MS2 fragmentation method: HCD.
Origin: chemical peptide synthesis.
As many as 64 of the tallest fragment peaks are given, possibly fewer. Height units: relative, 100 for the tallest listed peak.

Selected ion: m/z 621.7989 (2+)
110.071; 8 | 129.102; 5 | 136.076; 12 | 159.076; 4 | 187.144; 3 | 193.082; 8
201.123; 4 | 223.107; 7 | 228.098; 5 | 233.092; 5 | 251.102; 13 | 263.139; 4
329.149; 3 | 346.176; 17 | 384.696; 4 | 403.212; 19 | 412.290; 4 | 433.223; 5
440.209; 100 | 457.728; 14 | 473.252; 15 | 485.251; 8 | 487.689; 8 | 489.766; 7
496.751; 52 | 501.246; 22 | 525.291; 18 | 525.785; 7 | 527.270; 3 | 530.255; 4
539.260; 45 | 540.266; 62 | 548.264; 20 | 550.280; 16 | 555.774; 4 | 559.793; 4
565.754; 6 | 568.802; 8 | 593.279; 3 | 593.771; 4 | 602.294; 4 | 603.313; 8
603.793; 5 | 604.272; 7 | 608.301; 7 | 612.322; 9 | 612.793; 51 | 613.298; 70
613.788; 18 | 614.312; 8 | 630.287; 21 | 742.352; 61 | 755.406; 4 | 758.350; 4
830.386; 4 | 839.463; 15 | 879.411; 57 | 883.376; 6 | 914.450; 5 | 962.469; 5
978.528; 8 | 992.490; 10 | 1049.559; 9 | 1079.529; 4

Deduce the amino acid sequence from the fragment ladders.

The neutral mass is 1241.583 Da for the 2+ precursor at m/z 621.7989.

y series, C-terminal residue first, counted from water plus a proton (19.018):
y2 329.149: +310.131 = perhaps F + Y (order unknown)
y3 485.251: +156.102 = R
y5 742.352: +257.101 = perhaps A + W, or C(+57.02) + P, or E + Q (order unknown)
y6 879.411: +137.059 = H
y7 992.490: +113.079 = L/I
y8 1079.529: +87.039 = S
Between the last y ion and the whole peptide (MH+): 163.06 = Y

Stepping through the b ions from the N-terminus, beginning from a proton (1.007):
b2 251.102: +250.095 = perhaps S + Y (order unknown)
b4 501.246: +250.144 = perhaps H + L/I (order unknown)
b5 630.287: +129.041 = E
b6 758.350: +128.063 = Q
b7 914.450: +156.100 = R
Gap between the last b ion and the whole peptide (MH+, less water): 310.13 = perhaps F + Y (order unknown)

Result: YSLHEQR[gap 310.131], incomplete where a mass is shown. L stands for leucine or isoleucine, which have the same mass.

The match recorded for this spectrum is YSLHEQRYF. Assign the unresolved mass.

YF accounts for the 310.131 gap (calc. 310.132).
Total: 1241.583 Da calculated, 1241.583 Da from the precursor.

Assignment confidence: secure
Peak identities:
immonium H	110.071
immonium Y	136.076
internal SL	201.123
a2	223.107
b2-H2O	233.092
b2	251.102
y2	329.149
b3-H2O	346.176
y6(2+)	440.209
b7(2+)	457.728
a4	473.252
y3	485.251
y7(2+)	496.751
b4	501.246
b8-H2O(2+)	530.255
b8(2+)	539.260
y8(2+)	540.266
a5	602.294
precursor-H2O(2+)	612.793
precursor-H2O(2+) M+1	613.298
b5	630.287
y5	742.352
b6	758.350
y6	879.411
b7	914.450
y7	992.490
y8	1079.529